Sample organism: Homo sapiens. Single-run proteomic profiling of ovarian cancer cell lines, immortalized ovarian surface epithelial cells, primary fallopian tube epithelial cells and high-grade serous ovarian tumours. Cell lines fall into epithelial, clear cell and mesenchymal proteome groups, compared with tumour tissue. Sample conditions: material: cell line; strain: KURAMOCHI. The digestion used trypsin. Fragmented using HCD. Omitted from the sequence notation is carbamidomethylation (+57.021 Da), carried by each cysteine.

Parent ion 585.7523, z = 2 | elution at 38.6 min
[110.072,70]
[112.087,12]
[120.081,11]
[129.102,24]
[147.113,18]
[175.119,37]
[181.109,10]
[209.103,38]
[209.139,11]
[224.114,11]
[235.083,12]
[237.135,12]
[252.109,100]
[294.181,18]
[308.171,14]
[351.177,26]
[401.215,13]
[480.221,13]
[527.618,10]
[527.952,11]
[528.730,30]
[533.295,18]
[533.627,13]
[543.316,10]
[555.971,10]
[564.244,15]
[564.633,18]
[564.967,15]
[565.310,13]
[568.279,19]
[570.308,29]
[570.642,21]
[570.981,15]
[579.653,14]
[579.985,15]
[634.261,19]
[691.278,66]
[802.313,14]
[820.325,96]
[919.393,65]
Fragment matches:
252.109 b2
820.325 y7
110.072 imm(H)
691.278 y6
919.393 y8
175.119 y1
528.730 y9++
351.177 b3
634.261 y5
802.313 y7-H2O
480.221 b4
237.135 internal HV
112.087 imm(R-NH3)
209.139 internal HV-CO
224.114 a2
Best hit: (carb)-AHVEGPSCDR (0.99)
PTMs: carbamylation on the N-terminus
Chemical formula: C45H71N17O18S
Calculated monoisotopic mass: 1169.4884 Da
Matched intensity: 59%
Bonds covered: 6 of 9
Source protein: Laminin subunit alpha-5 (LAMA5, O15230)
Protein positions: 748-757
Species: Homo sapiens
Observed mass: 1169.490 Da